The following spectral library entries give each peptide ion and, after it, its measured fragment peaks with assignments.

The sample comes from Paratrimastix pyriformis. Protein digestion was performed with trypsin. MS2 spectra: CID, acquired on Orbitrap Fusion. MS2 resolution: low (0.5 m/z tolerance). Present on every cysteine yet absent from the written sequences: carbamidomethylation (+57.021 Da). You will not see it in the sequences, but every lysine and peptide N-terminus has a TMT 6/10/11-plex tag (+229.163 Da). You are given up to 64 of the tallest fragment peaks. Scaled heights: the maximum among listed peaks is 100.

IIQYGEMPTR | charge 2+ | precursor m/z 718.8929
229.2 ; intensité 2
230.2 ; intensité 30
259.1 ; intensité 1
313.2 ; intensité 3
315.2 ; intensité 20 (a1)
316.0 ; intensité 2
330.1 ; intensité 2
338.1 ; intensité 3
342.2 ; intensité 3
343.2 ; intensité 42 (b1)
356.2 ; intensité 15 (y3-NH3)
373.3 ; intensité 10 (y3)
374.3 ; intensité 1 (y3 isotope)
428.3 ; intensité 4 (a2)
456.3 ; intensité 25 (b2)
457.2 ; intensité 2 (b2 isotope)
473.4 ; intensité 2
487.2 ; intensité 7 (y4-NH3)
504.3 ; intensité 93 (y4)
505.3 ; intensité 5 (y4 isotope)
515.9 ; intensité 2
556.2 ; intensité 5
561.3 ; intensité 3
584.4 ; intensité 34 (b3)
610.8 ; intensité 11
619.2 ; intensité 1
633.2 ; intensité 3 (y5)
672.1 ; intensité 13
673.2 ; intensité 2
686.3 ; intensité 2
687.7 ; intensité 3
690.2 ; intensité 21 (y6)
696.8 ; intensité 13
697.8 ; intensité 8
700.8 ; intensité 5
710.1 ; intensité 31 (parent-H2O++)
747.4 ; intensité 14 (b4)
804.4 ; intensité 10 (b5)
853.4 ; intensité 31 (y7)
905.5 ; intensité 14 (a6)
916.3 ; intensité 2
933.4 ; intensité 100 (b6)
934.2 ; intensité 20 (b6 isotope)
963.4 ; intensité 7 (y8-H2O)
964.5 ; intensité 8 (y8-NH3)
980.9 ; intensité 2
981.6 ; intensité 39 (y8)
983.1 ; intensité 2
1036.6 ; intensité 7 (a7)
1047.5 ; intensité 2
1064.7 ; intensité 62 (b7)
1094.7 ; intensité 90 (y9)
1096.6 ; intensité 2
1207.6 ; intensité 14
1208.6 ; intensité 3
1262.8 ; intensité 9 (b9)
1263.7 ; intensité 2 (b9 isotope)
1264.7 ; intensité 5
1278.7 ; intensité 7
1279.7 ; intensité 8
1280.7 ; intensité 11
1281.7 ; intensité 60
1282.8 ; intensité 17
1284.2 ; intensité 2
Certainty: high, 99%

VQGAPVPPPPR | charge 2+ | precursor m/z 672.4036
230.2 ; intensité 28
301.3 ; intensité 15 (a1)
309.2 ; intensité 9
329.2 ; intensité 28 (b1)
341.6 ; intensité 3
352.2 ; intensité 10 (y3-NH3)
369.3 ; intensité 5
406.3 ; intensité 5
407.4 ; intensité 3
429.1 ; intensité 4 (a2)
439.7 ; intensité 5
449.1 ; intensité 7
457.2 ; intensité 23 (b2)
466.2 ; intensité 12 (y4)
473.3 ; intensité 3
503.2 ; intensité 10
514.2 ; intensité 19 (b3)
546.3 ; intensité 24 (y5-NH3)
557.3 ; intensité 16 (a4)
563.2 ; intensité 58 (y5)
564.3 ; intensité 5 (y5 isotope)
585.2 ; intensité 65 (b4)
586.1 ; intensité 5 (b4 isotope)
601.2 ; intensité 6
602.2 ; intensité 5
619.0 ; intensité 4
623.3 ; intensité 7
637.6 ; intensité 4
640.3 ; intensité 18
641.4 ; intensité 5
643.3 ; intensité 3
647.8 ; intensité 12
649.3 ; intensité 4
650.3 ; intensité 3
651.2 ; intensité 10
654.3 ; intensité 9
662.2 ; intensité 4 (y6)
663.2 ; intensité 9 (parent-H2O++)
663.8 ; intensité 25
682.3 ; intensité 9 (b5)
742.3 ; intensité 7 (y7-NH3)
743.4 ; intensité 5
753.4 ; intensité 16 (a6)
759.3 ; intensité 64 (y7)
760.6 ; intensité 5
780.7 ; intensité 8
781.4 ; intensité 100 (b6)
782.5 ; intensité 3 (b6 isotope)
830.3 ; intensité 7
834.5 ; intensité 3
878.6 ; intensité 9
887.4 ; intensité 38 (y9)
930.8 ; intensité 3
975.5 ; intensité 4 (b8)
998.5 ; intensité 19 (y10-NH3)
1015.6 ; intensité 44 (y10)
1114.7 ; intensité 12
1168.7 ; intensité 3
1170.2 ; intensité 3
1185.7 ; intensité 24
1186.6 ; intensité 24
1187.7 ; intensité 9
1188.7 ; intensité 7
1189.6 ; intensité 13
Certainty: high, 99%

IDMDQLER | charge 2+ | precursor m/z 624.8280
230.2 ; intensité 10
269.2 ; intensité 3
287.2 ; intensité 1
315.3 ; intensité 5 (a1)
343.3 ; intensité 7 (b1)
386.5 ; intensité 2
400.3 ; intensité 1
417.1 ; intensité 3 (y3)
421.5 ; intensité 2
457.1 ; intensité 3
458.3 ; intensité 42 (b2)
459.3 ; intensité 3 (b2 isotope)
510.3 ; intensité 2
527.3 ; intensité 17 (y4-H2O)
528.4 ; intensité 14
530.2 ; intensité 2
535.2 ; intensité 3
536.4 ; intensité 2
544.7 ; intensité 2
545.3 ; intensité 79 (y4)
546.4 ; intensité 5 (y4 isotope)
557.4 ; intensité 1
558.2 ; intensité 2
576.4 ; intensité 2
589.3 ; intensité 6 (b3)
592.8 ; intensité 7
594.6 ; intensité 1
602.8 ; intensité 2
603.8 ; intensité 4
606.3 ; intensité 1
607.2 ; intensité 3
608.1 ; intensité 1
609.0 ; intensité 2
615.9 ; intensité 18 (parent-H2O++)
632.2 ; intensité 1
660.2 ; intensité 3 (y5)
685.3 ; intensité 1
692.3 ; intensité 1
704.3 ; intensité 100 (b4)
705.4 ; intensité 5 (b4 isotope)
713.5 ; intensité 2
714.4 ; intensité 2
721.2 ; intensité 2
722.9 ; intensité 1
774.3 ; intensité 1
791.4 ; intensité 45 (y6)
793.0 ; intensité 1
804.4 ; intensité 2
832.4 ; intensité 21 (b5)
889.4 ; intensité 1
905.6 ; intensité 1
906.5 ; intensité 17 (y7)
917.5 ; intensité 2
928.5 ; intensité 1
945.5 ; intensité 12 (b6)
1019.5 ; intensité 6
1046.5 ; intensité 2
1074.6 ; intensité 28 (b7)
1076.3 ; intensité 2
1090.6 ; intensité 6
1091.5 ; intensité 6
1092.5 ; intensité 12
1093.5 ; intensité 15
1094.6 ; intensité 6
Certainty: high, 99%